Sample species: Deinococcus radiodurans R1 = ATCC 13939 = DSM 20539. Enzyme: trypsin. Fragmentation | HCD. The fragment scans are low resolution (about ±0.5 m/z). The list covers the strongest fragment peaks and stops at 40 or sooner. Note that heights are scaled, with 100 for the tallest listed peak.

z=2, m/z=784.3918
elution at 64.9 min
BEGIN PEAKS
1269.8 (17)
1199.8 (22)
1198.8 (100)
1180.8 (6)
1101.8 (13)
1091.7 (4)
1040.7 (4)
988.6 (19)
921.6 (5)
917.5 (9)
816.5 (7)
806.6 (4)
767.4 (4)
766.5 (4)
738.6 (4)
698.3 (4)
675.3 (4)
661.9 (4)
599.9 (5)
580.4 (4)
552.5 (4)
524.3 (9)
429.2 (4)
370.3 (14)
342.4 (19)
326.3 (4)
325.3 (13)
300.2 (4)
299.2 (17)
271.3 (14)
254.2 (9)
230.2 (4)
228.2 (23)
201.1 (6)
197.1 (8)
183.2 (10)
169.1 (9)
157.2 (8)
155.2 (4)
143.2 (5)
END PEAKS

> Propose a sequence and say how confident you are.
1. GVAAAPLATYEYEGR (confidence 0.99)

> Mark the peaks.
157.2 is b2+ | 228.2 is b3+ | 271.3 is a4+ | 299.2 is b4+ | 342.4 is a5+ | 370.3 is b5+ | 524.3 is y4+ | 552.5 is a7+ | 580.4 is b7+ | 599.9 is y10++ | 661.9 is y12-H2O++ | 816.5 is y6+ | 917.5 is y7+ | 988.6 is y8+ | 1101.8 is y9+ | 1180.8 is y10-H2O+ | 1198.8 is y10+ | 1199.8 is y10+ isotope | 1269.8 is y11+

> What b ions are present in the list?
b2, b3, b4, b5 and b7.